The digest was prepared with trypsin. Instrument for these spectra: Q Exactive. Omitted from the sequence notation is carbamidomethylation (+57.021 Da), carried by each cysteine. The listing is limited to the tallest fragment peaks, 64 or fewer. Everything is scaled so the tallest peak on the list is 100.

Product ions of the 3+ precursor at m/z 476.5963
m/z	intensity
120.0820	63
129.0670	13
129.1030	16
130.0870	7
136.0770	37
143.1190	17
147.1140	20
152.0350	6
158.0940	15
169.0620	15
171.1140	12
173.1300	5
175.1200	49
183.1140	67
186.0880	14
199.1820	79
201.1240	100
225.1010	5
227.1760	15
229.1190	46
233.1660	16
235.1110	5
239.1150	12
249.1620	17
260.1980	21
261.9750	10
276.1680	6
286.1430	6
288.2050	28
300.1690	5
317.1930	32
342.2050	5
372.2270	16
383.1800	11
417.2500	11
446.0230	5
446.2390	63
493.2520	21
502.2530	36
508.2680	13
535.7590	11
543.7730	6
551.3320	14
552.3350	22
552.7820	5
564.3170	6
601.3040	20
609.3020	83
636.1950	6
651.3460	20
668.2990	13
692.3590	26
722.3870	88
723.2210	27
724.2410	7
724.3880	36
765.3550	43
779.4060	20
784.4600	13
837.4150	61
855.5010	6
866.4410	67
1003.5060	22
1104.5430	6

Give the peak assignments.
175.1200  y1
288.2050  y2
417.2500  y3
564.3170  y4
651.3460  y5
779.4060  y6
866.4410  y7
1003.5060  y8
502.2530  y8(2+)
1104.5430  y9
552.7820  y9(2+)
601.3040  y10(2+)
227.1760  b2
158.0940  y1-17
493.2520  y8-18(2+)
543.7730  y9-18(2+)
199.1820  a2
120.0820  F immonium

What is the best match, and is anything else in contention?
LLPTHSQSFELR (prob. 99%)